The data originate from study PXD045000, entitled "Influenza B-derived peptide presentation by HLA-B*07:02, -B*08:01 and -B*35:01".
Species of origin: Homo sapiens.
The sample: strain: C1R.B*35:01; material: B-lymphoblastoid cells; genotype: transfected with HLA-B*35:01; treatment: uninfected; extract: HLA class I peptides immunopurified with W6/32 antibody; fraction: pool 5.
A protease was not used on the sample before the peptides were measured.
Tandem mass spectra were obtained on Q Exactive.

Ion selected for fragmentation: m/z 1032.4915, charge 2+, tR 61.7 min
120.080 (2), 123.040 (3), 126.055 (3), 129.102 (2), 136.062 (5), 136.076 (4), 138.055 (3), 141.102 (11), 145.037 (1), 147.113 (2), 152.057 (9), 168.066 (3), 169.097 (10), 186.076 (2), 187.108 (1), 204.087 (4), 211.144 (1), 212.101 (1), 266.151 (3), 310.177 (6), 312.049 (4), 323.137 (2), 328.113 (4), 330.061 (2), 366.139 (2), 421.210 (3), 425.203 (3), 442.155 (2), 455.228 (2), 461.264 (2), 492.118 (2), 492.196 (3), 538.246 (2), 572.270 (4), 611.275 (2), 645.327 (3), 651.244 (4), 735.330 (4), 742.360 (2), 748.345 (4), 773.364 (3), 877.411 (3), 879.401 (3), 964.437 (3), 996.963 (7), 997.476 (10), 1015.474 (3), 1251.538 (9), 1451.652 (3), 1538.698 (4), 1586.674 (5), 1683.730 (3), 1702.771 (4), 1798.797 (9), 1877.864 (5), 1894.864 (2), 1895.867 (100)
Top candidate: APPPYSSISAESAAYFDYK
Match probability: 0.99
PTMs: none | Elemental formula: C96H134N20O31 | Precursor mass error: +7.8 ppm | Explained intensity: 66% | Bonds covered: 13 of 18 | Species: Homo sapiens | Stretches of unproven order: P4-Y5, S7-I8, S9-E11
Peak annotations:
m/z 1895.867: y17
m/z 141.102: a2
m/z 169.097: b2
m/z 1251.538: y11
m/z 1798.797: y16
m/z 996.963: y18^2
m/z 310.177: y2
m/z 1877.864: y17-H2O
m/z 1538.698: y14
m/z 572.270: y4
m/z 136.076: imm. Y
m/z 735.330: y5
m/z 425.203: y3
m/z 266.151: b3
m/z 1683.730: y15-H2O
m/z 645.327: int. PPYSSI
m/z 1451.652: y13
m/z 877.411: y7
m/z 964.437: y8
m/z 129.102: y1-H2O
m/z 147.113: y1
m/z 455.228: int. PPPY
m/z 538.246: y9-H2O^2
m/z 120.080: imm. F